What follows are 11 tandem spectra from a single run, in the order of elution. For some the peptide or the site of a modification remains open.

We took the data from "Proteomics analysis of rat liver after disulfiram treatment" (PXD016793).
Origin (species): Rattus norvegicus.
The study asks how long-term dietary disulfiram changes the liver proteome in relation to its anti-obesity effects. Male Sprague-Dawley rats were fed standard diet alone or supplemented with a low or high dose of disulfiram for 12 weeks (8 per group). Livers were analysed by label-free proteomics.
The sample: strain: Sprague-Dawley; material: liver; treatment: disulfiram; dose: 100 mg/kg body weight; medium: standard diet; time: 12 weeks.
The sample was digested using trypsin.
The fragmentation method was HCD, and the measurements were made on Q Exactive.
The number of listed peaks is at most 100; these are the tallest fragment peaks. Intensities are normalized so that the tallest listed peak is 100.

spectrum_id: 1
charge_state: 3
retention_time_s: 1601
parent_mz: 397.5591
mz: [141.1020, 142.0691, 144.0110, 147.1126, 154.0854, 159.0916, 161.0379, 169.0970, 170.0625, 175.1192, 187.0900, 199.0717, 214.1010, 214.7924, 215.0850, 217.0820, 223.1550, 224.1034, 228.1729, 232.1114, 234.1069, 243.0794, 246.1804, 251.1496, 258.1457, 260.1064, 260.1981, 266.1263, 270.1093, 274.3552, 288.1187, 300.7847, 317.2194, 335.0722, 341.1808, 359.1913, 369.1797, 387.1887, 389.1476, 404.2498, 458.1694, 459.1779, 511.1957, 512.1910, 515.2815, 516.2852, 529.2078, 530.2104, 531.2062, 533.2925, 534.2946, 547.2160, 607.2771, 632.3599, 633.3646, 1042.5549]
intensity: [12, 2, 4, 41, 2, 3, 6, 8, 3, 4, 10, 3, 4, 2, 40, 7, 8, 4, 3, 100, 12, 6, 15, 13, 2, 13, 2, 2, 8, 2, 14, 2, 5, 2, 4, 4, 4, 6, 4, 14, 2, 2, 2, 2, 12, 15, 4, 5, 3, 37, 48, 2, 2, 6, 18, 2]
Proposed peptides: unassigned
Part of the spectrum fits: C(cam)VESAVK, 2+, precursor 396.70. Ions: y1 at 147.1126, y2 at 246.1804, b2 at 260.1064, y3 at 317.2194, b3 at 389.1476, y4 at 404.2498, y5 at 533.2925, b5 at 547.2160, y6 at 632.3599

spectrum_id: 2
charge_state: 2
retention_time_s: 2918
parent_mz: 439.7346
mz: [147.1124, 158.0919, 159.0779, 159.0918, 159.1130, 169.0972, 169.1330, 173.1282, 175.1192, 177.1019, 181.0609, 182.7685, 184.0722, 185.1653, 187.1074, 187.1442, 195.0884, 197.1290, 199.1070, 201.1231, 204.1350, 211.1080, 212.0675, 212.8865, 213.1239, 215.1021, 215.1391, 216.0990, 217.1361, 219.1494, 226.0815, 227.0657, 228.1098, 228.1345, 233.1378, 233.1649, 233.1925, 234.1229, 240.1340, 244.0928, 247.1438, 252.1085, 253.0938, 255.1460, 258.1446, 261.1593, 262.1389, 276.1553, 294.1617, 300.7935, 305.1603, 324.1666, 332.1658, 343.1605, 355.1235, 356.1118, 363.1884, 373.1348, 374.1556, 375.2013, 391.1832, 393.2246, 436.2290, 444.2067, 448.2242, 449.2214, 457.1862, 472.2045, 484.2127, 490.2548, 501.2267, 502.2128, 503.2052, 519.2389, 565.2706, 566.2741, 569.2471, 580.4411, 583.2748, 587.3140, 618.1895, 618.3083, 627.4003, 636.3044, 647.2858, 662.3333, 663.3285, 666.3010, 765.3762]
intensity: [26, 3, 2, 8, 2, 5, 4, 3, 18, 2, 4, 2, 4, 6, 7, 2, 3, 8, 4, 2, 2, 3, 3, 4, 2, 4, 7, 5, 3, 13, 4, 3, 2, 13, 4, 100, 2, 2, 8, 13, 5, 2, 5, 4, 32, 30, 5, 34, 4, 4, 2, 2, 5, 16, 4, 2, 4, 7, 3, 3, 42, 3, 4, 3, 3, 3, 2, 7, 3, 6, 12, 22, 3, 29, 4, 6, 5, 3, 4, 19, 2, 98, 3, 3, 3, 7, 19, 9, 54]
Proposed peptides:
* LFVQDEK | 0.95
Modifications: none; Precursor mass error: +0.1 ppm; Intensity explained: 66%; Cleavages seen: 6 of 6
Peaks accounted for: y1 at 147.1124, internal QD-CO at 216.0990, internal FV-CO at 219.1494, internal VQ at 228.1345, a2 at 233.1649, internal QD at 244.0928, internal FV at 247.1438, y2-H2O at 258.1446, b2 at 261.1593, y2 at 276.1553, internal VQD at 343.1605, internal QDE-H2O at 355.1235, internal QDE at 373.1348, y3-NH3 at 374.1556, internal FVQ at 375.2013, y3 at 391.1832, internal VQDE at 472.2045, y4-H2O at 501.2267, y4-NH3 at 502.2128, y4 at 519.2389, y5 at 618.3083, y6 at 765.3762

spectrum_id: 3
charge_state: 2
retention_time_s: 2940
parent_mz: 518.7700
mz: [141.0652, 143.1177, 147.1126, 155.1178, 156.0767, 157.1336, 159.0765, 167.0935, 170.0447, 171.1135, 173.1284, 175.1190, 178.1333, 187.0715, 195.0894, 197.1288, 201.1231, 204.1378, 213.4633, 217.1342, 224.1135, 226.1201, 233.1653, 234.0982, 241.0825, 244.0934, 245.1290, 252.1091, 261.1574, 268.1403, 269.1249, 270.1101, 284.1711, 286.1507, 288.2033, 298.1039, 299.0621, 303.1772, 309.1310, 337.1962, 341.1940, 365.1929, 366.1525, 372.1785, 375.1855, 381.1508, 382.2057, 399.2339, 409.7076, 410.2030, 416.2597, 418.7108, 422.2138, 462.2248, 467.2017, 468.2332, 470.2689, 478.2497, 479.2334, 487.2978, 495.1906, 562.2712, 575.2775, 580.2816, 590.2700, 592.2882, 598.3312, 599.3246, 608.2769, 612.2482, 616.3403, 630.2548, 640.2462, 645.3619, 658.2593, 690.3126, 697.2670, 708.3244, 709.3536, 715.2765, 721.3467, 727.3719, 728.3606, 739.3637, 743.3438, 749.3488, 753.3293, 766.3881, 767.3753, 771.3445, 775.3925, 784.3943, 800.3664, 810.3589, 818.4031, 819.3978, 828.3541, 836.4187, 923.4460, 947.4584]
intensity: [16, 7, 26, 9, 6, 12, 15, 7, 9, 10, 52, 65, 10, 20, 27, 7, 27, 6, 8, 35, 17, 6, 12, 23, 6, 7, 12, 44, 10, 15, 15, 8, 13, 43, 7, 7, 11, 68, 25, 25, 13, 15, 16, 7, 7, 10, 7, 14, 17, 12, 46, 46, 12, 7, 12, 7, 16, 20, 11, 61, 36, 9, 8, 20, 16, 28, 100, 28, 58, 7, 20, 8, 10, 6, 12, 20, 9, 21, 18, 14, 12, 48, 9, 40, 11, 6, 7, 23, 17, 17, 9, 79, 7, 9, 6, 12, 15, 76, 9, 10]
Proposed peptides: unassigned

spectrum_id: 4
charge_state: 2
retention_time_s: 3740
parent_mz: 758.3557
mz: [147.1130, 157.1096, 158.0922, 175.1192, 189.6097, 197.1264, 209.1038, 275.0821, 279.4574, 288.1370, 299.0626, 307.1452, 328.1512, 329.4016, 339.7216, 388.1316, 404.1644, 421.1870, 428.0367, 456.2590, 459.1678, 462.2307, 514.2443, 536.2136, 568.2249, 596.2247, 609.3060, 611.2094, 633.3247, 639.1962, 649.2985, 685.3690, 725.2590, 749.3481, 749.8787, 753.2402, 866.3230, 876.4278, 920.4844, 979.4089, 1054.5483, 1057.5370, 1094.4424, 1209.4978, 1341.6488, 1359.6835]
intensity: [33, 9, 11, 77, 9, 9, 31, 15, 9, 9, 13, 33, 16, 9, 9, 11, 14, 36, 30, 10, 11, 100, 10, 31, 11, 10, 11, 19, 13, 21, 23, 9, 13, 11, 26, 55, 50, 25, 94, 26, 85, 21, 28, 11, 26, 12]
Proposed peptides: no confident match

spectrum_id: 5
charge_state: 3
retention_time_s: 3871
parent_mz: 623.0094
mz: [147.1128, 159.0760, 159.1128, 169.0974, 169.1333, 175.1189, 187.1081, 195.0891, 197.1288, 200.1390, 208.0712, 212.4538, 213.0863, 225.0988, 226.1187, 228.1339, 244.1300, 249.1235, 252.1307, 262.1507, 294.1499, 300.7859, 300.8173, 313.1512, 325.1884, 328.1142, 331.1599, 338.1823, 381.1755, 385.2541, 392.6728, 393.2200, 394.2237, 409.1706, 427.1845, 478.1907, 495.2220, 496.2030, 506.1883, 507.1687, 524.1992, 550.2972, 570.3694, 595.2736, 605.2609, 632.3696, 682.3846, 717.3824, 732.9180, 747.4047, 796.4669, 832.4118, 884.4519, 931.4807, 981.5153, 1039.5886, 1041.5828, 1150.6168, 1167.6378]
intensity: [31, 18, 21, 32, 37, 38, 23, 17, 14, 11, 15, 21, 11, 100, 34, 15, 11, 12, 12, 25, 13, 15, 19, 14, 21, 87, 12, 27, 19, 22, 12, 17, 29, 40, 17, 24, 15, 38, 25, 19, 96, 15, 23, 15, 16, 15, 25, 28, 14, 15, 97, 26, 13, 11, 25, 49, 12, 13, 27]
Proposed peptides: not identified

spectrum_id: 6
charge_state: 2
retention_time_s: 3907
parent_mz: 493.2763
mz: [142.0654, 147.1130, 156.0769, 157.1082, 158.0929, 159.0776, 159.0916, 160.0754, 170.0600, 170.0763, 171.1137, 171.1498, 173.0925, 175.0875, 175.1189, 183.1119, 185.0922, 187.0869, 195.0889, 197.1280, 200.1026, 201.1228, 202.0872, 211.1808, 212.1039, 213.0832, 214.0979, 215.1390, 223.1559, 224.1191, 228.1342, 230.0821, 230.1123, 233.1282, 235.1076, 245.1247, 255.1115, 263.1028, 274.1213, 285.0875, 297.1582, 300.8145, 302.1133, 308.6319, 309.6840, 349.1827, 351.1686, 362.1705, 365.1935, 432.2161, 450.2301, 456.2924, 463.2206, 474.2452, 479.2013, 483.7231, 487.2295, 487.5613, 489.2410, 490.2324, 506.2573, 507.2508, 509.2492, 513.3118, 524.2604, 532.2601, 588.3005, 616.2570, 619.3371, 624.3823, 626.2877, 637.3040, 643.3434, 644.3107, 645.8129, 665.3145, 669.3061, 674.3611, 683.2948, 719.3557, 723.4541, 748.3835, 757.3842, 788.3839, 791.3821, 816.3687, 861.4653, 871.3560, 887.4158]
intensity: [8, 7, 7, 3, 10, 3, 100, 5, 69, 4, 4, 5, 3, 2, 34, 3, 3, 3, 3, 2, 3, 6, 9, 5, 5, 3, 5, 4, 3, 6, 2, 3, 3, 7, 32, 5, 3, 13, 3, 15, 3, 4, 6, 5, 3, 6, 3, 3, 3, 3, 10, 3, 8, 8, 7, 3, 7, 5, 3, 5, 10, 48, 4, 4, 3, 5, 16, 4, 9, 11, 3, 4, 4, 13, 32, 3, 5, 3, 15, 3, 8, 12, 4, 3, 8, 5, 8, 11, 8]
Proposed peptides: no peptide assigned
Part of the spectrum fits: WDLDRFHGTSSR, 3+, precursor 492.90. Ions: y1 at 175.1189, b2 at 302.1133, y3 at 349.1827, y4 at 450.2301, y5 at 507.2508, y6 at 644.3107, y7 at 791.3821

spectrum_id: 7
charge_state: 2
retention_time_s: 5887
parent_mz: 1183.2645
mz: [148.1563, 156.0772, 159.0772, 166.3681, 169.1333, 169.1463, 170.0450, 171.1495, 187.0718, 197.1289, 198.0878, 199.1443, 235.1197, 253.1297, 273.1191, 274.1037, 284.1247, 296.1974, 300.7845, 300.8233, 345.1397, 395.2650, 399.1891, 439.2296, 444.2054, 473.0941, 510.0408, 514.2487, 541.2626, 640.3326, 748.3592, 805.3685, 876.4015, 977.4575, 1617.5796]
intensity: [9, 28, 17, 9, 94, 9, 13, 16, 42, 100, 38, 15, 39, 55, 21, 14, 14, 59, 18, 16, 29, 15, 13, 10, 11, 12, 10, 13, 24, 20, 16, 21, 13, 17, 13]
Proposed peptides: unidentified

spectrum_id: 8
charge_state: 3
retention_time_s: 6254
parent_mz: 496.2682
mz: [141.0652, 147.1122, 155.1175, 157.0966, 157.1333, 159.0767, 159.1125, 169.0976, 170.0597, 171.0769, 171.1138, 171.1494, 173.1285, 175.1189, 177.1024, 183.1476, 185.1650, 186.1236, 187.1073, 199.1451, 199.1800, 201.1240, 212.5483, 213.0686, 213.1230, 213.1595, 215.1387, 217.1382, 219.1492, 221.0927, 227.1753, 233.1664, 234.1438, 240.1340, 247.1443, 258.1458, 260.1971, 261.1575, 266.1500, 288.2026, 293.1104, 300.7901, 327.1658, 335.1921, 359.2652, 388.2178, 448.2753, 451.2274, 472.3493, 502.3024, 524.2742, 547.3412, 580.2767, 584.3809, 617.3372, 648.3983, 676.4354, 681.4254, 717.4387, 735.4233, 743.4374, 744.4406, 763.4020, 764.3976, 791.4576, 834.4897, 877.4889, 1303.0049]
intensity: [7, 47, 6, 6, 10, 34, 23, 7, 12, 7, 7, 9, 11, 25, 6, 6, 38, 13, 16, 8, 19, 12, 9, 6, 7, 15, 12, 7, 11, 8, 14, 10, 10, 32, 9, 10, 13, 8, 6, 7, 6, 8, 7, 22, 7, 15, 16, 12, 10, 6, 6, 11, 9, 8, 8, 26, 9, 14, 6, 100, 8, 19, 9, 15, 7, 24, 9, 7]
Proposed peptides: no reliable match

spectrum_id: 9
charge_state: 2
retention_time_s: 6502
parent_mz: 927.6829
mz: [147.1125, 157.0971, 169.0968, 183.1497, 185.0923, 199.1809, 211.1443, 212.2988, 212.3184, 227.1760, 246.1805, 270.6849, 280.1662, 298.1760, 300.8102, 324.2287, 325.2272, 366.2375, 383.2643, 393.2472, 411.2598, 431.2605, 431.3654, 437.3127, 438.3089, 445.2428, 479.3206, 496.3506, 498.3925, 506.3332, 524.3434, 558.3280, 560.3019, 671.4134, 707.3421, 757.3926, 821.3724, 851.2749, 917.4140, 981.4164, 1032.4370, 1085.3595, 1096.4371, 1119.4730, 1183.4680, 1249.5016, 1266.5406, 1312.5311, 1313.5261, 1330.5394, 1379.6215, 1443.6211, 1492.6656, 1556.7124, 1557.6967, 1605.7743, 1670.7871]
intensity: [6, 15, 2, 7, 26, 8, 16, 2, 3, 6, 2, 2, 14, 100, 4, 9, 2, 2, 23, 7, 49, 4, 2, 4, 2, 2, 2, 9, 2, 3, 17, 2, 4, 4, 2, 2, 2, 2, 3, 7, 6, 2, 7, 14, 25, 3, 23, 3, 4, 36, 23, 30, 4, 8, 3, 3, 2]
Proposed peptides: not identified

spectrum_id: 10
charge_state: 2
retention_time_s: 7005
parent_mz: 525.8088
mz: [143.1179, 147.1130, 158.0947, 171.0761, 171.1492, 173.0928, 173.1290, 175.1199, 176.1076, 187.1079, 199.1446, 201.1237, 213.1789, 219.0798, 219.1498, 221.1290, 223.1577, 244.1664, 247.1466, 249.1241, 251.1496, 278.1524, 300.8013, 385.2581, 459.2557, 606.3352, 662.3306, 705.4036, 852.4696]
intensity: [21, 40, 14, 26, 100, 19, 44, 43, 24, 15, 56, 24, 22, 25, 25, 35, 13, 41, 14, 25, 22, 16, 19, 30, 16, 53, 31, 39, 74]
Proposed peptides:
* VVFVGNFLR | 0.85
* something unlisted | 0.15
Modifications: none; Precursor mass error: +0.8 ppm; Intensity explained: 41%; Cleavages seen: 4 of 8
Peaks accounted for: y1-NH3 at 158.0947, a2 at 171.1492, y1 at 175.1199, b2 at 199.1446, y5 at 606.3352, y6 at 705.4036, y7 at 852.4696

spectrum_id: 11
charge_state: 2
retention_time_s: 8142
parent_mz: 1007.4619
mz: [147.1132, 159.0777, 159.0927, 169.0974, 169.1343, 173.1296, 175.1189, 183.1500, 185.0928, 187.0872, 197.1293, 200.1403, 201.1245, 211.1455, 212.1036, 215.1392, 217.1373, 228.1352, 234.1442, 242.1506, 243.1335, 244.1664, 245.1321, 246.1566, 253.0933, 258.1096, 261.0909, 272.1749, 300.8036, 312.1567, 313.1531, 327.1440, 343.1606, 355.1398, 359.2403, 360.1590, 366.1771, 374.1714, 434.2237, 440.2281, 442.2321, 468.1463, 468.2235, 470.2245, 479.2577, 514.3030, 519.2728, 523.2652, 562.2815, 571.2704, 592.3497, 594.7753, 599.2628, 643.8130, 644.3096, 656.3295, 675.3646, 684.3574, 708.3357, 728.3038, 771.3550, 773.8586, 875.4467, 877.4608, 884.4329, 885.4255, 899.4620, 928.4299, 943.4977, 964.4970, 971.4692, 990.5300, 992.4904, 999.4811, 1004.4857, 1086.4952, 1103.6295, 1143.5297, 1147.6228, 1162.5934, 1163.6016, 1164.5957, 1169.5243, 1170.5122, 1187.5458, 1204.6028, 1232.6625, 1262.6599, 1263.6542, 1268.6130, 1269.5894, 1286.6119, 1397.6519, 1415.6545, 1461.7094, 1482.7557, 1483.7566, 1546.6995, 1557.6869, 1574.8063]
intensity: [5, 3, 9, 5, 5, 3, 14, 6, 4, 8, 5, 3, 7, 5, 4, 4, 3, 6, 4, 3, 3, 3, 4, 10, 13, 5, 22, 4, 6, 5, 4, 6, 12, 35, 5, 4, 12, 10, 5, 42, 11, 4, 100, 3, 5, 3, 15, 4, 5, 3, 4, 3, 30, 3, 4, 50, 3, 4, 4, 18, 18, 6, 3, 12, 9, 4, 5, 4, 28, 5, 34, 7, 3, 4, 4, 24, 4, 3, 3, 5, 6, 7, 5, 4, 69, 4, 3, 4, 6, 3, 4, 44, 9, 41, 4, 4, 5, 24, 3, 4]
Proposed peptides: no reliable match